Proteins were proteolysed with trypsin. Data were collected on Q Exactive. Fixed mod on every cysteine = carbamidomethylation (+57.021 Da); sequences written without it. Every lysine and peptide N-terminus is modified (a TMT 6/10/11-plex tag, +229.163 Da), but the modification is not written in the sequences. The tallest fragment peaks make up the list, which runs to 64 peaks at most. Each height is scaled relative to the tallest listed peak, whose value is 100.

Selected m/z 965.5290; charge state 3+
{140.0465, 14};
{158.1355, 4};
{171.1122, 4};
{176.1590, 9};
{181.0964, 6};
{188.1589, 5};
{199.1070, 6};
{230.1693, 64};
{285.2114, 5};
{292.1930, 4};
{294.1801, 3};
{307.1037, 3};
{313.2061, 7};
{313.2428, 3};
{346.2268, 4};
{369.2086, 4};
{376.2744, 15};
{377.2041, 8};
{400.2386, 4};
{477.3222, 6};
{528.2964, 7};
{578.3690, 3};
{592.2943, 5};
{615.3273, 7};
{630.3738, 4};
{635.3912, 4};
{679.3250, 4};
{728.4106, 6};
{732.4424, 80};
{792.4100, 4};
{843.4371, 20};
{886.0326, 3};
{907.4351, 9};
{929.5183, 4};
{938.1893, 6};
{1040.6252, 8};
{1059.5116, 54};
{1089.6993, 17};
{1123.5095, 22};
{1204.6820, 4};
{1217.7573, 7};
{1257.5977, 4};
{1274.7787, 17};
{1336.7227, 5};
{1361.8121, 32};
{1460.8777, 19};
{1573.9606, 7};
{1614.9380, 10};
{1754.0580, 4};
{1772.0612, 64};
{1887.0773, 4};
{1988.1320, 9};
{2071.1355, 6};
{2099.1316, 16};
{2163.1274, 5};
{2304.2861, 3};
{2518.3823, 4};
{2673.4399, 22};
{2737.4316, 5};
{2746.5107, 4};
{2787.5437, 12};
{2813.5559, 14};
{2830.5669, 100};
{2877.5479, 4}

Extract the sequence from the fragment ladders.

The precursor, m/z 965.5290 with charge state 3+, has neutral mass 2893.565 Da.

Start at 19.018 (water plus a proton) and follow the y series from the C-terminus:
y1 376.2744: +357.2566 = K(+229.16)
y2 477.3222: +101.0478 = T
y3 578.3690: +101.0468 = T
y4 635.3912: +57.0222 = G
y5 732.4424: +97.0512 = P
y6 1089.6993: +357.2569 = K(+229.16)
y7 1217.7573: +128.0580 = Q
y8 1274.7787: +57.0214 = G
y9 1361.8121: +87.0334 = S
y10 1460.8777: +99.0656 = V
y11 1573.9606: +113.0829 = L/I
y13 1772.0612: +198.1006 = possibly P + T
y14 1887.0773: +115.0161 = D
y15 1988.1320: +101.0547 = T
y 2518.3823: +530.2503 = residues left unassigned
Step from the last y ion to MH+: 376.19 = M(+15.99) with the terminal +229.16

For the b series, read from the N-terminus and start from a proton (1.007):
b1 377.2041: +376.1968 = M(+15.99) with the terminal +229.16
b3 592.2943: +215.0902 = possibly N + T, or Q + S
b4 679.3250: +87.0307 = S
b5 792.4100: +113.0850 = L/I
b6 907.4351: +115.0251 = D
b8 1123.5095: +216.0744 = possibly D + T, or E + S
b 2163.1274: +1039.6179 = residues left unassigned

From these steps alone: M(ox)<215.0902>SLDTD<198.1006>LVSGQKPGTTK. Each L may be isoleucine.

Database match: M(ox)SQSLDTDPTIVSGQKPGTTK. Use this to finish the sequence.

SQ weighs 215.091, for the gap of 215.0902.
PT weighs 198.100, for the gap of 198.1006.
The peptide's calculated mass is 2893.568 Da.

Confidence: 0.99
Peak labels: 732.4424 = y5, 230.1693 = intact tag, 1772.0612 = y13, 1059.5116 = b8-CH4SO, 1361.8121 = y9, 1123.5095 = b8, 843.4371 = b6-CH4SO, 1460.8777 = y10, 1274.7787 = y8, 1089.6993 = y6, 2099.1316 = b16-CH4SO, 376.2744 = y1, 1988.1320 = y15, 907.4351 = b6, 377.2041 = b1, 615.3273 = b4-CH4SO, 1573.9606 = y11, 1217.7573 = y7, 528.2964 = b3-CH4SO, 728.4106 = b5-CH4SO, 199.1070 = internal PT, 477.3222 = y2, 181.0964 = internal PT-H2O, 2163.1274 = b16, 592.2943 = b3, 679.3250 = b4, 400.2386 = b2-CH4SO, 171.1122 = internal PT-CO, 792.4100 = b5, 2518.3823 = y20, 635.3912 = y4, 1754.0580 = y13-H2O, 1887.0773 = y14, 630.3738 = internal SGQK, 578.3690 = y3